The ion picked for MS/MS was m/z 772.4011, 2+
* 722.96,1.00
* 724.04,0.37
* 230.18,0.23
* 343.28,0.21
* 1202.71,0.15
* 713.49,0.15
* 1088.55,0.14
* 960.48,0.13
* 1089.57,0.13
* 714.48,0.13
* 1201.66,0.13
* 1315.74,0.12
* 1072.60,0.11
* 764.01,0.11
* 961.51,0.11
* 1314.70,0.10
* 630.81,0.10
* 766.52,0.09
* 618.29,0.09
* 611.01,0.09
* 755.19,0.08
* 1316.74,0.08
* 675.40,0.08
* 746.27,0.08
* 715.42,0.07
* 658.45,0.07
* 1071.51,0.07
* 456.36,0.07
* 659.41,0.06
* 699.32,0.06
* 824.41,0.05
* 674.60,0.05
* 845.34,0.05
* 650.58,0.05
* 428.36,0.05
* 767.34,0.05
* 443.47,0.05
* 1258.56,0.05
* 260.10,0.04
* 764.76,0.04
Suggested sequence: TQLLQDVQDENKL (prob. 0.99)
Calculated monoisotopic mass: 1542.7890 Da
Precursor error: -0.8 ppm
Bond coverage: 8 of 12
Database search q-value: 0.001
Species: Homo sapiens
Peak identities:
* 722.96,1.00 (?)
* 724.04,0.37 (?)
* 230.18,0.23 (b2)
* 343.28,0.21 (b3)
* 1202.71,0.15 (?)
* 713.49,0.15 (?)
* 1088.55,0.14 (y9)
* 960.48,0.13 (y8)
* 1089.57,0.13 (?)
* 714.48,0.13 (?)
* 1201.66,0.13 (y10)
* 1315.74,0.12 (?)
* 1072.60,0.11 (?)
* 764.01,0.11 (?)
* 961.51,0.11 (?)
* 1314.70,0.10 (y11)
* 630.81,0.10 (?)
* 766.52,0.09 (?)
* 618.29,0.09 (y5)
* 611.01,0.09 (?)
* 755.19,0.08 (?)
* 1316.74,0.08 (?)
* 675.40,0.08 (?)
* 746.27,0.08 (y6)
* 715.42,0.07 (?)
* 658.45,0.07 (?)
* 1071.51,0.07 (y9-NH3)
* 456.36,0.07 (b4)
* 659.41,0.06 (?)
* 699.32,0.06 (b6)
* 824.41,0.05 (?)
* 674.60,0.05 (?)
* 845.34,0.05 (y7)
* 650.58,0.05 (?)
* 428.36,0.05 (a4)
* 767.34,0.05 (?)
* 443.47,0.05 (?)
* 1258.56,0.05 (?)
* 260.10,0.04 (y2)
* 764.76,0.04 (?)

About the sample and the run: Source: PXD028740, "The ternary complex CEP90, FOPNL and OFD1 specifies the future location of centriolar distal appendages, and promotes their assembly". Source species: Homo sapiens. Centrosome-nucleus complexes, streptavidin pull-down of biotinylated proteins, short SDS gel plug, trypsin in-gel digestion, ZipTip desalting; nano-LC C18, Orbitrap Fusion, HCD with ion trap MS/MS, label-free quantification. Sample details: strain: HEK293 Flp-In T-REx; material: centrosome-nucleus complexes; extract: streptavidin pull-down (BioID). Peptides were generated by digestion with trypsin. For these measurements the instrument was Orbitrap Fusion and fragmentation was done by CID. Fragment tolerance: 0.5 m/z.